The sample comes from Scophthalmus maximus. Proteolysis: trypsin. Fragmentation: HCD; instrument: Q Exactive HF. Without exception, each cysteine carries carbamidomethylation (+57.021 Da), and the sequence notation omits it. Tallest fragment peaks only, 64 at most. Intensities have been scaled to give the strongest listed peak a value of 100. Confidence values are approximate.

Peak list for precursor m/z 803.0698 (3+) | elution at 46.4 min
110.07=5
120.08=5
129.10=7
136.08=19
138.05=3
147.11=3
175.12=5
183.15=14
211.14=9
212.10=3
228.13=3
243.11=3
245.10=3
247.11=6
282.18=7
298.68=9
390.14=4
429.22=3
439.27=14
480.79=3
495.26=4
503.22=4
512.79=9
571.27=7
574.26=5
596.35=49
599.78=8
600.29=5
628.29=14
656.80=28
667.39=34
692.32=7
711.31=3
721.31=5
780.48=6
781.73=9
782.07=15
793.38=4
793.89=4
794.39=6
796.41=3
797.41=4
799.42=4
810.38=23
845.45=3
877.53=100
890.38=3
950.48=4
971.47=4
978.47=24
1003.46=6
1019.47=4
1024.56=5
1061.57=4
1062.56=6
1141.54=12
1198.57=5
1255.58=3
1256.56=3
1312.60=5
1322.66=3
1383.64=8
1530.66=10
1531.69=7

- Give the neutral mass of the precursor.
  2406.188 Da; that is (m/z − 1.00728) times 3.

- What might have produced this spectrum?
  1. VPSPNPSMPAYGGGAM(+15.99)PIAPPINR	95%

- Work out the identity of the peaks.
  y8 = 877.53; y5 = 596.35; y6 = 667.39; b10 = 978.47; b8 = 810.38; Y immonium = 136.08; prec-CH4SO^3 13C = 782.07; int PI-CO = 183.15; y8^2 = 439.27; b11 = 1141.54; b16 = 1530.66; prec-CH4SO^3 = 781.73; y5^2 = 298.68; y9^2 = 512.79; int PI = 211.14; b15 = 1383.64; int PIA = 282.18; y7 = 780.48; y9 = 1024.56; b12 = 1198.57; b14 = 1312.60; y1 = 175.12; b5 = 495.26; a10 = 950.48; int PAYGGG = 503.22; y16^2 = 799.42; int IN = 228.13; int GGGA = 243.11; int PN = 212.10; int AM(+15.99)PI = 429.22; b13 = 1255.58; int M(+15.99)P = 245.10; y9-CH4SO^2 = 480.79

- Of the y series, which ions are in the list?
  y1, y5, y6, y7, y8, y9 and y16.

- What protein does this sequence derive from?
  Annexin (anxa11a, A0A8D3BGJ0), residues 211 to 234 (shared; other genes: 1).

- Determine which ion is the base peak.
  Ion y8 is the peak at m/z 877.53: the last 8 residues (PIAPPINR), charge 1+.

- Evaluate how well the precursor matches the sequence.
  The m/z should be 803.0681 in theory, so the error is +2.1 ppm.